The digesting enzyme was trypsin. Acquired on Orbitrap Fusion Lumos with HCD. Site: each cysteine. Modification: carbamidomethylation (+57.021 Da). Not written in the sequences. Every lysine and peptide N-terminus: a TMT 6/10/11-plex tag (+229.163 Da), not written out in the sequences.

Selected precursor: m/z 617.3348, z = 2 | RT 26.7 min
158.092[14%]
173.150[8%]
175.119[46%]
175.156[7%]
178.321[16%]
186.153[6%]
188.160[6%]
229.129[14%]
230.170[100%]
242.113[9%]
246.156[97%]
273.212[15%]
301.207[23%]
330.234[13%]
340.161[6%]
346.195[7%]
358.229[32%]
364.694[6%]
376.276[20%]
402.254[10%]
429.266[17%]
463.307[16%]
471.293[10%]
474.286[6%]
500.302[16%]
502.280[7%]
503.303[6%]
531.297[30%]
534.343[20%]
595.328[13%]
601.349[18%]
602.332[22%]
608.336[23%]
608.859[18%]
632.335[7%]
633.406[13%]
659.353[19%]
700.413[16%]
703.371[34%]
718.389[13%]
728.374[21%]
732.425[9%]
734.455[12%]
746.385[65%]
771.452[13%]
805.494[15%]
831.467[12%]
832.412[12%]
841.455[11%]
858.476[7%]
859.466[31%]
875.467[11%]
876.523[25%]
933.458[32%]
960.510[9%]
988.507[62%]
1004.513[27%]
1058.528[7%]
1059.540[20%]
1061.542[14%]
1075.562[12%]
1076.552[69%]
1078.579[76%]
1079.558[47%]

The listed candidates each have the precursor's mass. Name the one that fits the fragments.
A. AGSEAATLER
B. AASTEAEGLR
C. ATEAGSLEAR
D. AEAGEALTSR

Which one? C, ATEAGSLEAR.

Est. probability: 99%
Peak identities:
158.092	y1-NH3
175.119	y1
229.129	y2-NH3
230.170	cleaved tag
246.156	y2
273.212	a1
301.207	b1
402.254	b2
503.303	a3
531.297	b3
602.332	b4
608.336	precursor-H2O^2+
632.335	y6
659.353	b5
703.371	y7
718.389	a6
728.374	b6-H2O
746.385	b6
832.412	y8
841.455	b7-H2O
859.466	b7
933.458	y9
960.510	a8
988.507	b8
1059.540	b9